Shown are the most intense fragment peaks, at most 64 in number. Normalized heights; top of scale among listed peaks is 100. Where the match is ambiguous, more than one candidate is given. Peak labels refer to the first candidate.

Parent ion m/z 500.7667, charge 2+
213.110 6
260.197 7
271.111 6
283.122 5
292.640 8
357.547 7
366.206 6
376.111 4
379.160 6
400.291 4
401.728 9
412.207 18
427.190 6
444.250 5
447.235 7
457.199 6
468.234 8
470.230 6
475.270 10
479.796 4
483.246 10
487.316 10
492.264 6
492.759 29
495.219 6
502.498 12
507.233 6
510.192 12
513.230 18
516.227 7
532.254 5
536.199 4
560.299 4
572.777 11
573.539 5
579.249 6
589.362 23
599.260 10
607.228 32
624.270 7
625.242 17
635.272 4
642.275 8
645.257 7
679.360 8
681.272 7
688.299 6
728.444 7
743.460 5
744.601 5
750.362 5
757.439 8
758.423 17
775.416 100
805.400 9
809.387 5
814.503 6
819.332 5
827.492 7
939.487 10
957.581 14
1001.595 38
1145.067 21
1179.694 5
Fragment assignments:
mz,ion
260.197,y2
492.264,prec-NH3^2
495.219,b5-H2O
513.230,b5
589.362,y5
624.270,b6-H2O
625.242,b6-NH3
642.275,b6
775.416,y7
Possible identities: {"[Delta:H(2)C(2)]-AQGETEVLK": "very likely"}
Modifications: an acetaldehyde adduct on the N-terminus
Matched intensity: 28%
Bonds covered: 5 of 8
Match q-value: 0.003
Protein match: Ribosome biogenesis protein NSA2 homolog (NSA2, O95478)
Taxon: Homo sapiens

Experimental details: The study's record names Caenorhabditis elegans and Homo sapiens. Recorded for this sample: strain: Flp-In T-REx 293 (HEK293-derived). Digestion of the proteins employed trypsin. Acquisition was done on timsTOF Pro.